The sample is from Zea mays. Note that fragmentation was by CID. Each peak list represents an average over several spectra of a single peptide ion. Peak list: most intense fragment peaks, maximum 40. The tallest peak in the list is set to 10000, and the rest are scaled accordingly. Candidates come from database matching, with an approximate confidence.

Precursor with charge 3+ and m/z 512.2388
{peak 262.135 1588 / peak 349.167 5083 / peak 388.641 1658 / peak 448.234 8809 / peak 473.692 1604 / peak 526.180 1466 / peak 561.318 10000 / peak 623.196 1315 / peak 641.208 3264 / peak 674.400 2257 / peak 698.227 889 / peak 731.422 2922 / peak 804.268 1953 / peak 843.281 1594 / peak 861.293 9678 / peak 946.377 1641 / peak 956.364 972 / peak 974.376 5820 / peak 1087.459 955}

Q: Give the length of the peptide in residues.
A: Number of residues: 14.

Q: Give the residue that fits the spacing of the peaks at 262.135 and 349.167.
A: Here the gap is 87.032, a match for serine (S) with its residue mass of 87.032.

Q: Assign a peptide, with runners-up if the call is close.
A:
1. SDGHEDYGLLVSDK | 99%

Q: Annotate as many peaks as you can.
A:
- 561.318: y5
- 861.293: b8
- 448.234: y4
- 974.376: b9
- 349.167: y3
- 641.208: b6
- 731.422: y7
- 674.400: y6
- 804.268: b7
- 946.377: a9
- 843.281: b8-18
- 262.135: y2
- 526.180: b5
- 623.196: b6-18
- 956.364: b9-18
- 1087.459: b10

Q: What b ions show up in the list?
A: b5, b6, b7, b8, b9 and b10.

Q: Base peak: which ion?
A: m/z 561.318 is identified as y5, representing the last 5 residues (LVSDK), charge 1+.

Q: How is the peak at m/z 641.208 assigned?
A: Identity of m/z 641.208: b6 - the first 6 residues (SDGHED), charge 1+.